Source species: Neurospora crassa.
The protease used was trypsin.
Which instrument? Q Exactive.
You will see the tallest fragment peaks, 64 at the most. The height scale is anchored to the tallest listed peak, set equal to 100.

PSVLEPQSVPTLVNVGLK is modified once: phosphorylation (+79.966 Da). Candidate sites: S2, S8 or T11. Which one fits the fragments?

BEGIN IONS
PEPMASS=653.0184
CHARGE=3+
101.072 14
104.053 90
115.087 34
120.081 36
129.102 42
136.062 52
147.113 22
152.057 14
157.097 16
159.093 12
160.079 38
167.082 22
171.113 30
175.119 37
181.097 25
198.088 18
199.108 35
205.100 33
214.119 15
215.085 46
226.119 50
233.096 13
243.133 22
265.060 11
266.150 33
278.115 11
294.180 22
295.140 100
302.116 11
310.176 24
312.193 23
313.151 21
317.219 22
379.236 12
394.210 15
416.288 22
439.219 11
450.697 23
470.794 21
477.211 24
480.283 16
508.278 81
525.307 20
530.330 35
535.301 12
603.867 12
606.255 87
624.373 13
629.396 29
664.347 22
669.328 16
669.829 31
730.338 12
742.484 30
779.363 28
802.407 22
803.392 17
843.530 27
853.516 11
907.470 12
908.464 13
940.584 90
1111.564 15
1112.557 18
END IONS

b2 at 265.060, b4 at 477.211 and b5 at 606.255 can be matched with the modification on S2, but not with it on S8. ion(s): b5 at 606.255, y8 at 843.530 and y9 at 940.584 | fits: S2 | does not fit: T11. Modification site S2, peptide PS[Phospho]VLEPQSVPTLVNVGLK.

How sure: 99%
Peak annotations: 147.11 (y1 +K), 317.22 (y3 +GL), 416.29 (y4 +V), 530.33 (y5 +N), 629.40 (y6 +V), 742.48 (y7 +L), 843.53 (y8 +T), 940.58 (y9 +P), 470.79 (y9 2+), 265.06 (b2 +PS[Phospho]), 477.21 (b4 +VL), 606.26 (b5 +E), 129.10 (y1-H2O), 167.08 (b2-H3PO4), 266.15 (b3-H3PO4), 379.24 (b4-H3PO4), 508.28 (b5-H3PO4), 294.18 (internal PTL-H2O), 295.14 (internal PQS-H2O), 312.19 (internal PTL), 313.15 (internal PQS), 525.31 (internal PTLVN), 624.37 (internal PTLVNV), 101.07 (imm. Q)